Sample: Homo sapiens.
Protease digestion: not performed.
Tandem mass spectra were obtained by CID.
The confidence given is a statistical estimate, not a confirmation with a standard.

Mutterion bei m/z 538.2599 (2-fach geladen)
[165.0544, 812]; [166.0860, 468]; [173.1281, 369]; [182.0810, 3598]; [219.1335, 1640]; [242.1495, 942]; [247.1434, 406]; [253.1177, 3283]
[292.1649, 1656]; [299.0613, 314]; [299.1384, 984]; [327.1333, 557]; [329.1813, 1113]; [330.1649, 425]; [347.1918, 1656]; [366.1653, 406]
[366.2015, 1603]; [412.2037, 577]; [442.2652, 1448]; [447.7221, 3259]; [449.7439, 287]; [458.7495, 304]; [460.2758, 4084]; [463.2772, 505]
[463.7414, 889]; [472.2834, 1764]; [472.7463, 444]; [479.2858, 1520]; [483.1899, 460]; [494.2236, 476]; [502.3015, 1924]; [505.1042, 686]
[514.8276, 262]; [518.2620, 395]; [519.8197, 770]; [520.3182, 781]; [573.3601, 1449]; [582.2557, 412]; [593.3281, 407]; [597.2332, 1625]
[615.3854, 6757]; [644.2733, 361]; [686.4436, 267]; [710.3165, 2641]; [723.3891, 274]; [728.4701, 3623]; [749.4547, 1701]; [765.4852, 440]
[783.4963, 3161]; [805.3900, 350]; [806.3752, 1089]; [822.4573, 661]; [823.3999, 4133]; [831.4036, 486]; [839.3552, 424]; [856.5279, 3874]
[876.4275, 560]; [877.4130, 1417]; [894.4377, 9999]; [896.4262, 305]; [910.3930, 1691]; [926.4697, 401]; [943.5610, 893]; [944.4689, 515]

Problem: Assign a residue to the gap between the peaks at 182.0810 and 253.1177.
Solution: Observed difference: 71.0367. Matching residue: alanine (A). Residue mass: 71.0371.

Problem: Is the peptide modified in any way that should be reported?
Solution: Yes. Modification entry: oxidation on M3.

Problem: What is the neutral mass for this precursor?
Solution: The value is 1074.505 Da, the product of (m/z − 1.00728) and 2.

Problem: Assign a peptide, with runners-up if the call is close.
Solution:
  ATM[Oxidation]YNLLAY 0.99

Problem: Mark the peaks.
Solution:
m/z 894.44: b8
m/z 823.40: b7
m/z 182.08: y1
m/z 253.12: y2
m/z 710.32: b6
m/z 597.23: b5
m/z 366.20: y3
m/z 479.29: y4
m/z 877.41: b8-17
m/z 806.38: b7-17
m/z 876.43: b8-18
m/z 483.19: b4
m/z 593.33: y5
m/z 805.39: b7-18
Likely interfering peptide: KYPLLLQSI (2+), giving y2 219.13, b2 292.16, y3 347.19, y4 460.28, b4 502.30, y5 573.36, b5 615.39, y6 686.44, b6 728.47, y7 783.50, b7 856.53, b8 943.56